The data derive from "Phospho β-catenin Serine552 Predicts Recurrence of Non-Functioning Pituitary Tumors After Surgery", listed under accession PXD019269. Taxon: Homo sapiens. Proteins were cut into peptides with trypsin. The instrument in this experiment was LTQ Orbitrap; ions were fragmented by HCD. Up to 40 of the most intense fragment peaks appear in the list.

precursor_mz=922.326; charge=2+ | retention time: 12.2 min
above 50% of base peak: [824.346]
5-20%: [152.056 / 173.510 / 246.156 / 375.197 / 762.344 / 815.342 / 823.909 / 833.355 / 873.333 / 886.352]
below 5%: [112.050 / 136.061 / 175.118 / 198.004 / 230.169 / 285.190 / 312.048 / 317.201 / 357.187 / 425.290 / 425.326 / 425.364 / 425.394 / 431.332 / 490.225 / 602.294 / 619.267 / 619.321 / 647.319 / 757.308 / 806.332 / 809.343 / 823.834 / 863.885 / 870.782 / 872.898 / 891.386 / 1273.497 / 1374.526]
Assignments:
y1: 175.118
whole tag: 230.169
y2: 246.156
b1: 317.201
y3-H2O: 357.187
y3: 375.197
y4: 490.225
y5: 619.267
a5: 619.321
b5: 647.319
b6: 762.344
prec-H3PO4²⁺: 873.333
b7: 891.386
Suggested sequence: [TMT6plex]-SGSGEDES[Phospho]S[Phospho]EDEAR (firm)
Modified residues: a TMT 6/10/11-plex tag on the N-terminus, phosphorylation on S8 and phosphorylation on S9
Matched intensity: 22%
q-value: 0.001
Protein: RNA polymerase II-associated factor 1 homolog (PAF1, Q8N7H5)
Residues: 432-445
Neutral mass: 1842.637 Da